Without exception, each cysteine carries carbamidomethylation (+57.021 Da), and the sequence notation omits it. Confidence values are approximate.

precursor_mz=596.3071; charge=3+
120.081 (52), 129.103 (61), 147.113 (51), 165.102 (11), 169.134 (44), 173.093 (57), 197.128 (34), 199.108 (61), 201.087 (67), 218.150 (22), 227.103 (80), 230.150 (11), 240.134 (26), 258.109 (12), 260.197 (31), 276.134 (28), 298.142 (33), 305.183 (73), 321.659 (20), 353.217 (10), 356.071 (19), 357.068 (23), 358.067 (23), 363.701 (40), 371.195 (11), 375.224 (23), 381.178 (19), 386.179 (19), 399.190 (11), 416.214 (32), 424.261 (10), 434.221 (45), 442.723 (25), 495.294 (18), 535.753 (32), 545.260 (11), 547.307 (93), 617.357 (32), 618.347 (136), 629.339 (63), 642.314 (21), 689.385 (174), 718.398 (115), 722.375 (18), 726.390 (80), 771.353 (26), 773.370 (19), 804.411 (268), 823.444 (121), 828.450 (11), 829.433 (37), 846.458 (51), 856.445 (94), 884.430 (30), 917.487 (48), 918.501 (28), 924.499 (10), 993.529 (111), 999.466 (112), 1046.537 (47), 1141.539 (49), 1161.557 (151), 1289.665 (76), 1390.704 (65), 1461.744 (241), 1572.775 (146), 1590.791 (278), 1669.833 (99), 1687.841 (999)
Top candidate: VPEATKDELN[Deamidated]AALESAK (prob. 99%)
Chemical formula: C76H127N19O30
Share of listed intensity explained: 71%
Bond coverage: 16 of 16
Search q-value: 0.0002
Stretches of unproven order: none
Identified fragments: 129.103 -> y1-H2O, 147.113 -> y1, 169.134 -> a2, 173.093 -> int(AT), 197.128 -> b2, 199.108 -> int(PE-CO), 201.087 -> int(EA), 218.150 -> y2, 227.103 -> int(PE), 230.150 -> int(TK), 258.109 -> int(N[Deamidated]AA), 298.142 -> int(PEA), 305.183 -> y3, 371.195 -> b7++, 399.190 -> int(PEAT), 416.214 -> y4-H2O, 434.221 -> y4, 547.307 -> y5, 618.347 -> y6, 642.314 -> int(PEATKD), 689.385 -> y7, 722.375 -> y14-H2O++, 804.411 -> y8, 917.487 -> y9, 1046.537 -> y10, 1161.557 -> y11, 1289.665 -> y12, 1390.704 -> y13, 1461.744 -> y14, 1572.775 -> y15-H2O, 1590.791 -> y15, 1669.833 -> y16-H2O, 1687.841 -> y16

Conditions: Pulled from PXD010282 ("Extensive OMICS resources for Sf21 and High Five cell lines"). Organisms in this study: Spodoptera frugiperda and Trichoplusia ni. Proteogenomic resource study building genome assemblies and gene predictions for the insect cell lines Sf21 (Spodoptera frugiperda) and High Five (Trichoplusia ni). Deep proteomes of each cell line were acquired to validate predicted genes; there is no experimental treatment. Conditions of this sample: strain: High Five; material: cells; extract: tryptic peptides, high pH reversed-phase prefractionated; method: MaxQuant Andromeda peak list, HCD FTMS. Digestion of the proteins employed trypsin. These are deconvoluted peaks, so an ion of higher charge, the precursor included, can appear at its 1+ m/z.